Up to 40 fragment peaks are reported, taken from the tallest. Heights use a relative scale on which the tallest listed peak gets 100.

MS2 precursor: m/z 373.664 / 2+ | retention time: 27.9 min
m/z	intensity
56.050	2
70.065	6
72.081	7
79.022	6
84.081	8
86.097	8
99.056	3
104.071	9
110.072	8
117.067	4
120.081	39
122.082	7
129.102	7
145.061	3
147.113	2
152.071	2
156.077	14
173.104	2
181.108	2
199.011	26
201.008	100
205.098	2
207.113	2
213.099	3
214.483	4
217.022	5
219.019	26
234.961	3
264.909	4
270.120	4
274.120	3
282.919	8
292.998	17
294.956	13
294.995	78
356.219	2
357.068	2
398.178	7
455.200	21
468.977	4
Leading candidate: GSFGGAGGH (99%)
Mods: none
Molecular formula: C31H43N11O11
Monoisotopic mass: 745.3144 Da
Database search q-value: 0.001
From protein: Heterogeneous nuclear ribonucleoprotein M (HNRNPM, P52272)
Taxon: Homo sapiens
Measured neutral mass: 745.313 Da
Annotated peaks: 120.081 imm F, 455.200 y6, 156.077 y1, 110.072 imm H, 398.178 y5, 270.120 y3, 117.067 a2, 274.120 b3-H2O, 145.061 b2, 213.099 y2

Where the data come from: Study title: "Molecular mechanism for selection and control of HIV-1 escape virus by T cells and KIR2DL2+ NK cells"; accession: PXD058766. Organisms in this study: Homo sapiens and Human immunodeficiency virus 1. Sample details: strain: CD4.221-C*12:02; material: B lymphoblastoid cells; treatment: HIV-1 NL4-3 PolV472A infection; genotype: virus Pol V472A mutant; time: 3 days post infection; extract: HLA class I peptides (W6/32 immunoprecipitation); fraction: odd fraction pool. These peptides were analyzed without prior protease digestion. Measured on Q Exactive HF.